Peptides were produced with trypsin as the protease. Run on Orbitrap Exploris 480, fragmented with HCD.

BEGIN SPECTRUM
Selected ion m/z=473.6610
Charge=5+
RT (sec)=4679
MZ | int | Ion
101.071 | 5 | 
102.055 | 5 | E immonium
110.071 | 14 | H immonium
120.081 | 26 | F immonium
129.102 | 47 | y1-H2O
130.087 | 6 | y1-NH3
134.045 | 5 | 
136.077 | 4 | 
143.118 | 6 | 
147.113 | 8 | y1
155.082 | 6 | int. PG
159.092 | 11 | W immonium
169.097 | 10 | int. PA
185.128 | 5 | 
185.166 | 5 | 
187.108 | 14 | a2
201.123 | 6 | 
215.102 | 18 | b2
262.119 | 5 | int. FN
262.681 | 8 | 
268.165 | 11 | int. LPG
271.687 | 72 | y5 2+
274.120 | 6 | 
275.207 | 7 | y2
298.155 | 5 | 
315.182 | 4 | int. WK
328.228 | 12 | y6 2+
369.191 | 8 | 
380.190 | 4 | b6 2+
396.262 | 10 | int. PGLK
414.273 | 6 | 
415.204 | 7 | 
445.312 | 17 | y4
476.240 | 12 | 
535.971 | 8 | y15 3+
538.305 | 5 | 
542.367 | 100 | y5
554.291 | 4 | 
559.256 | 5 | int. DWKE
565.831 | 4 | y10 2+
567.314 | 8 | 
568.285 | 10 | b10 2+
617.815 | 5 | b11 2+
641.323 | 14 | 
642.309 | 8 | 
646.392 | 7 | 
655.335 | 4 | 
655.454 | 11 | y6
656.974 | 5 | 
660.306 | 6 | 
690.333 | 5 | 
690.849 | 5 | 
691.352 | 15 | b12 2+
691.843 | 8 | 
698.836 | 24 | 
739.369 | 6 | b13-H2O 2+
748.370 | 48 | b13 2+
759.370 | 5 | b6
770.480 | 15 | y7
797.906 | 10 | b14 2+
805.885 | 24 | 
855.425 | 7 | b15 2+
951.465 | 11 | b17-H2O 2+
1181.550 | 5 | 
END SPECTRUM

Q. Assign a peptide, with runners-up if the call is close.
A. VDWKETPAAHVFNVDLPGLKK
Probability: 99%

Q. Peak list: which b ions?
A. b2, b6, b10, b11, b12, b13, b14 and b15.

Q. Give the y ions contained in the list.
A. y1, y2, y4, y5, y6, y7, y10 and y15.

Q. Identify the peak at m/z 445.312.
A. It is y4 at m/z 445.312: the last 4 residues (GLKK), charge 1+.